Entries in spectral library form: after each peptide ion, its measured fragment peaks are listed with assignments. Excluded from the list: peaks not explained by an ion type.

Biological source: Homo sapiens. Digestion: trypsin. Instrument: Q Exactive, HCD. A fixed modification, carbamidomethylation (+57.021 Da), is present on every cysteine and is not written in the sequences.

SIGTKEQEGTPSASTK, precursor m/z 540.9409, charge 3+
173.128=9999 a(2)
129.102=4613 y(1)-H2O
590.313=3276 y(6)
710.848=2847 y(14)++
201.123=1375 b(2)
748.383=1332 y(8)
295.661=1190 y(6)++
701.842=1153 y(14)-H2O++
147.113=1021 y(1)
877.426=935 y(9)
631.813=889 y(12)++
1134.528=886 y(11)
130.086=631 y(1)-NH3
1005.482=618 y(10)
988.451=561 y(10)-NH3
416.212=544 int GTKE
335.192=478 y(3)
248.160=477 y(2)
102.055=429 immonium E
493.262=412 y(5)
1116.512=358 y(11)-H2O
230.150=354 a(3)
859.411=353 y(9)-H2O
691.360=307 y(7)
Chance of being right: 99%